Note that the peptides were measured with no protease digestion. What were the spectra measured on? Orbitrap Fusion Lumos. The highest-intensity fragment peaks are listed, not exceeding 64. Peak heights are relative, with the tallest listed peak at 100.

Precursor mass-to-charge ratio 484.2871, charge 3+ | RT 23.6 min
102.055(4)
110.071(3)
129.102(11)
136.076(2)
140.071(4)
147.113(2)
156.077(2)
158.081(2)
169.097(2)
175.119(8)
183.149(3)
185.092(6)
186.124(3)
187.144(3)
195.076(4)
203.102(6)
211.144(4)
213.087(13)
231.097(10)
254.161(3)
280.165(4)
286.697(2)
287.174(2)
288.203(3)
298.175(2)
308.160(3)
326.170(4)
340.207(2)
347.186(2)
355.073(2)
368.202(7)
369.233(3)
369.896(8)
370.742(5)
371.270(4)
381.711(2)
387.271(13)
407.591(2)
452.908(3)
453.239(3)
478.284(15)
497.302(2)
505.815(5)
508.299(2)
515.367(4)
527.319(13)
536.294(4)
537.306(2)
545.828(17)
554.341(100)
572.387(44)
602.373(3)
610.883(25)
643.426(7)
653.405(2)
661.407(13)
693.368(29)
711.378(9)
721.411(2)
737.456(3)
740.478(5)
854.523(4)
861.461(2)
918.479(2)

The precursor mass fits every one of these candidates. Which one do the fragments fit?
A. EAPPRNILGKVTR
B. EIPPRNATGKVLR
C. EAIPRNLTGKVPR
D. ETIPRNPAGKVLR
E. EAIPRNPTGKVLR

ETIPRNPAGKVLR, choice D. Totals of matched b and y ions: 2 for A, 7 for B, 3 for C, 16 for D and 7 for E.

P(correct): 99%
Assigned peaks:
a1 102.055
int PA 169.097
y1 175.119
int IP-CO 183.149
int GK 186.124
a2 203.102
int IP 211.144
b2-H2O 213.087
b2 231.097
int PR 254.161
y5^2 286.697
y2 288.203
b3-H2O 326.170
b6-H2O^2 347.186
int PRN 368.202
y10^3 369.896
y7^2 370.742
y3 387.271
y11^3 407.591
precursor-H2O^3 478.284
y9-NH3^2 497.302
y9^2 505.815
y4 515.367
int PRNPA 536.294
y10-NH3^2 545.828
y10^2 554.341
y5 572.387
y11-NH3^2 602.373
y11^2 610.883
y6 643.426
y12^2 661.407
b6-H2O 693.368
b6 711.378
y7 740.478
y8 854.523
b8-H2O 861.461
b9-H2O 918.479